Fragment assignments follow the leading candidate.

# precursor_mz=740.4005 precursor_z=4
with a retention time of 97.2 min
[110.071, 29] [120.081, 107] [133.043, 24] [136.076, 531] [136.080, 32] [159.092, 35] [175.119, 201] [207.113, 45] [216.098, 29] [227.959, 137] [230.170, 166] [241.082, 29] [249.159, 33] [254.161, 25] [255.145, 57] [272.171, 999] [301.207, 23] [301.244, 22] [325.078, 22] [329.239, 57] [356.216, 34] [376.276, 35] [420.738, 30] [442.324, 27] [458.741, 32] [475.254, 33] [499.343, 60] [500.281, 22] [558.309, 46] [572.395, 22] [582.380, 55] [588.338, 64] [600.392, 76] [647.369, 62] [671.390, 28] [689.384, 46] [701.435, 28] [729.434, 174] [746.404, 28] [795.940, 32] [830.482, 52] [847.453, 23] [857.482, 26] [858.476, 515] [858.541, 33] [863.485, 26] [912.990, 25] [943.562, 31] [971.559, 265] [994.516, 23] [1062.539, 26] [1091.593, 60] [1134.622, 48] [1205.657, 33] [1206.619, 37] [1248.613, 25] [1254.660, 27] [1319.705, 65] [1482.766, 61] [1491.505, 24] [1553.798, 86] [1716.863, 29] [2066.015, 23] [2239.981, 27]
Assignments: 175.119 is y1 +R | 272.171 is y2 +P | 500.281 is y4 +LD | 795.940 is y11^2 | 912.990 is y13^2 +AY | 994.516 is y14^2 +Y | 329.239 is b1 +[+229.1629]-V | 442.324 is b2 +L | 499.343 is b3 +G | 600.392 is b4 +T | 729.434 is b5 +E | 858.476 is b6 +E | 971.559 is b7 +L | 1134.622 is b8 +Y | 1205.657 is b9 +A | 254.161 is y2-H2O | 255.145 is y2-NH3 | 582.380 is b4-H2O | 301.244 is a1 | 572.395 is a4 | 701.435 is a5 | 830.482 is a6 | 943.562 is a7 | 136.076 is Imm-Y | 230.170 is tag ion
Candidate: [+229.1629]-VLGTEELYAYLDK[+229.1629]YNIDLDPR 0.99
PTMs: a TMT 6/10/11-plex tag on the N-terminus and a TMT 6/10/11-plex tag on K13
Chemical formula: C130[13C]8H214N28[15N]2O41
Bond coverage: 13 of 20
Protein match: Casein kinase II subunit alpha (CkIIalpha, P08181)

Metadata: Taxon: Drosophila melanogaster. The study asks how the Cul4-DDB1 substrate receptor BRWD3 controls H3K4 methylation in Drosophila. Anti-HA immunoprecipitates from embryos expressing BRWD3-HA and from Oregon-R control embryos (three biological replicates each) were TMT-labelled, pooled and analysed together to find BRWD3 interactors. The protease used was trypsin. The instrument was Orbitrap Fusion, and the fragmentation method was HCD.